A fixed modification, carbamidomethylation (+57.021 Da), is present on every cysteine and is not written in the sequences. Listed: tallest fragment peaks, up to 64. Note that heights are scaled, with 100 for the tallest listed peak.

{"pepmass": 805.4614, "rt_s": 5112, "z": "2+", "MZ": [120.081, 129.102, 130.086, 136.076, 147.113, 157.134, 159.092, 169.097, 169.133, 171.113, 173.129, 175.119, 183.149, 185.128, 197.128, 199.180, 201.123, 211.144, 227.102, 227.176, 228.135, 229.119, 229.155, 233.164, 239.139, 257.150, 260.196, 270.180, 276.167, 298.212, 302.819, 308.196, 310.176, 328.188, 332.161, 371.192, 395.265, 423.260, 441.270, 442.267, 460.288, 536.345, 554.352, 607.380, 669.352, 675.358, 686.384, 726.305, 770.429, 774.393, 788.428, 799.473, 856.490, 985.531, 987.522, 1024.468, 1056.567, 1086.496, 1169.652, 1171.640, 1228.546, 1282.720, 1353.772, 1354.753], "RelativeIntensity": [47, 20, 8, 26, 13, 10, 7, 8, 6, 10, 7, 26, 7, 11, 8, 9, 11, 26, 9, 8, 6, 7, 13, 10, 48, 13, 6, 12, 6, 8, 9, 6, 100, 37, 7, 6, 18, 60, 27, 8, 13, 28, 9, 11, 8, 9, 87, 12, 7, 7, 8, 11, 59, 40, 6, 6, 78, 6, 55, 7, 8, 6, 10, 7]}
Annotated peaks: 175.119 y1 +R | 276.167 y2 +T | 460.288 y4 +AL | 686.384 y6 +PE | 799.473 y7 +I | 856.490 y8 +G | 985.531 y9 +E | 1056.567 y10 +A | 1169.652 y11 +I | 1353.772 y13 +AI | 257.150 b2 +[Acetyl]-TI | 328.188 b3 +A | 441.270 b4 +I | 554.352 b5 +I | 669.352 y6-NH3 | 239.139 b2-H2O | 310.176 b3-H2O | 423.260 b4-H2O | 536.345 b5-H2O | 607.380 b6-H2O | 229.155 a2 | 157.134 internal IA-CO | 171.113 internal GI | 183.149 internal IP-CO | 185.128 internal IA | 199.180 internal II-CO | 211.144 internal IP | 227.102 internal PE | 227.176 internal II | 298.212 internal IAI | 371.192 internal IAEG
Best candidate: [Acetyl]-TIAIIAEGIPEALTR
P(correct): 55%
Other contenders: other, 45%
Neutral mass: 1608.908 Da

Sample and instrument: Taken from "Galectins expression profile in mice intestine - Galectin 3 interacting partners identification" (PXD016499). The sample comes from Mus musculus. Conditions of this sample: strain: C57BL/6; material: jejunum enterocytes. Protease used: trypsin. Ions fragmented via HCD.